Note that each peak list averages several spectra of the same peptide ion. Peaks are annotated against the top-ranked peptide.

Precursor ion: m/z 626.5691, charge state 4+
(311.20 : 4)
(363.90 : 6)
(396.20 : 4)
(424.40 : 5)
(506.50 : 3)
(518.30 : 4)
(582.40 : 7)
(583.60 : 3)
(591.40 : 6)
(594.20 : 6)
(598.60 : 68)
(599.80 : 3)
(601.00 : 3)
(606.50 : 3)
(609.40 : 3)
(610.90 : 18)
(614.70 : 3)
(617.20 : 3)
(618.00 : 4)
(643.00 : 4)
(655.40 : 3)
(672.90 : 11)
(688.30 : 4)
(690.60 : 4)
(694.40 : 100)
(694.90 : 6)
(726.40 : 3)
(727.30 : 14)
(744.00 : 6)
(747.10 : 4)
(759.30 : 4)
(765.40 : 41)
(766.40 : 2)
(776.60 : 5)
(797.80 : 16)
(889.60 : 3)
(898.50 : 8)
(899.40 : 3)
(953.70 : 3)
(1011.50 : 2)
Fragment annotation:
- y4, 518.30
- y5 +H, 655.40
- y6 +A, 726.40
- y8 +GD, 898.50
- y9 +L, 1011.50
- y11(2+) +C[Carbamidomethyl]I, 643.00
- y18(3+), 694.40
- y19(3+) +V, 727.30
- y20(3+) +N, 765.40
- y21(3+) +P, 797.80
- b4, 424.40
- b13(2+), 747.10
- b16(2+) +LGD, 889.60
- y8 iso1, 899.40
Proposed peptide: LPNVPRPNMSIC[Carbamidomethyl]ILGDAHDLDR
Assignment confidence: 99%
Calculated mass: 2502.2471 Da; Protein: Large ribosomal subunit protein uL1A (rpl102, O14363); Species: Schizosaccharomyces pombe

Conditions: Taxon: Schizosaccharomyces pombe. Fragmentation by CID. Expect fragment mass errors of up to 0.5 m/z.